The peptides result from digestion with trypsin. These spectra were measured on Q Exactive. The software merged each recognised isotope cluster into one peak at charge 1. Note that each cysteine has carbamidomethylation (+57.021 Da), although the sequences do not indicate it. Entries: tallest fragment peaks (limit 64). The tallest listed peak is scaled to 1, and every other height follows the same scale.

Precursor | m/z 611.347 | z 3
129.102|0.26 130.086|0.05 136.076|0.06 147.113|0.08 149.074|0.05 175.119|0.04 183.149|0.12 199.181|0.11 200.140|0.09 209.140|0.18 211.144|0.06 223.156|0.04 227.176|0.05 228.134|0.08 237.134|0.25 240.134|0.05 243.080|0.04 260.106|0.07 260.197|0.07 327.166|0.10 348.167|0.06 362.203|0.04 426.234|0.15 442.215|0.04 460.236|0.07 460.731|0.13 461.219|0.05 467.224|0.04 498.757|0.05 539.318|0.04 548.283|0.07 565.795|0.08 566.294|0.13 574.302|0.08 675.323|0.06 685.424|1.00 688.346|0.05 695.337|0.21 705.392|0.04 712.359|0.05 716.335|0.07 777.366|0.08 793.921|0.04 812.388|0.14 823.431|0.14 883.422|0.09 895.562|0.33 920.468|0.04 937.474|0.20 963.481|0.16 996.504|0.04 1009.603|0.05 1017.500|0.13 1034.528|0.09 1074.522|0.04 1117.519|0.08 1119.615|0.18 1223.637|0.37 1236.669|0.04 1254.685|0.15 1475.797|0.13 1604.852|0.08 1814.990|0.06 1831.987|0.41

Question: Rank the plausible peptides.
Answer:
* HVETVEKNPLPSAAVLK, firm, 99%

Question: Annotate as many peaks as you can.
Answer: [(147.11, "y1 +K"), (260.20, "y2 +L"), (685.42, "y7"), (895.56, "y9 +PL"), (1009.60, "y10 +N"), (237.13, "b2 +HV"), (467.22, "b4 +ET"), (566.29, "b5 +V"), (695.34, "b6 +E"), (823.43, "b7 +K"), (937.47, "b8 +N"), (1034.53, "b9 +P"), (129.10, "y1-H2O"), (130.09, "y1-NH3"), (548.28, "b5-H2O"), (460.24, "b8-H2O^2"), (460.73, "b8-NH3^2"), (1017.50, "b9-NH3"), (565.80, "b10-NH3^2"), (209.14, "a2"), (183.15, "PL-CO internal"), (211.14, "PL internal"), (327.17, "PSAA internal"), (426.23, "PSAAV internal"), (539.32, "PSAAVL internal")]